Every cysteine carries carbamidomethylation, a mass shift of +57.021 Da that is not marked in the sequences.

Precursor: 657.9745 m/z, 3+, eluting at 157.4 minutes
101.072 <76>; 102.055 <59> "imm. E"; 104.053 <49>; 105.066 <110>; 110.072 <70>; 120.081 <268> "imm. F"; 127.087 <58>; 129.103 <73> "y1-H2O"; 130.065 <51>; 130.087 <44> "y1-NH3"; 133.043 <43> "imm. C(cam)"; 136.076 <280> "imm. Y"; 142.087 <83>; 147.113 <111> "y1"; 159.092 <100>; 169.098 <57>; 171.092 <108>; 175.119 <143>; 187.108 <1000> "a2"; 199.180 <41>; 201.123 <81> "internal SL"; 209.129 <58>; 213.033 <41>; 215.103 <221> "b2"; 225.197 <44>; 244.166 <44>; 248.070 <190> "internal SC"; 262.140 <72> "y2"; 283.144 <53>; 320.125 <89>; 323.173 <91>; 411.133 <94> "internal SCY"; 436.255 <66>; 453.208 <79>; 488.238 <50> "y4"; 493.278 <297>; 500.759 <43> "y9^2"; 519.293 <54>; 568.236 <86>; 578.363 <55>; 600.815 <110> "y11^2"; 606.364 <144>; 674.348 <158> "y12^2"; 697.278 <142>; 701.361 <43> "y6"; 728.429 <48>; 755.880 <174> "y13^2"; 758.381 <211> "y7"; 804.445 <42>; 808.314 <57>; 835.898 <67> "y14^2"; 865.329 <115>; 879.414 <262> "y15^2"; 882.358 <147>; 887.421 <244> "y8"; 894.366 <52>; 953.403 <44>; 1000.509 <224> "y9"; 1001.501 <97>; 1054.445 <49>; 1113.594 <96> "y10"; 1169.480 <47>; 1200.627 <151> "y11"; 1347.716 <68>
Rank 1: DVSCYFSLLEGGRPEDK
Confidence: 99%
Not ruled out: nothing close
Modifications: only the fixed ones
Elemental formula: C85H130N22O30S
Mass error: -1.4 ppm
Bonds covered: 13 of 16
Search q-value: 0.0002
Specificity: one end was not made by the enzyme
Order not shown by the fragments: D1-V2, G12-R13, P14-E15

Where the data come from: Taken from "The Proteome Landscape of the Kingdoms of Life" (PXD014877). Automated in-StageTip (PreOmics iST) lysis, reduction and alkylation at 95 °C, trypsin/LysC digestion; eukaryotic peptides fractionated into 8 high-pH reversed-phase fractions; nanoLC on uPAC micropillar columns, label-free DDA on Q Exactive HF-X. Sample details: organism: Gallus gallus; fraction: high-pH fraction 7. The enzyme used for digestion was trypsin. Spectra were acquired by HCD fragmentation.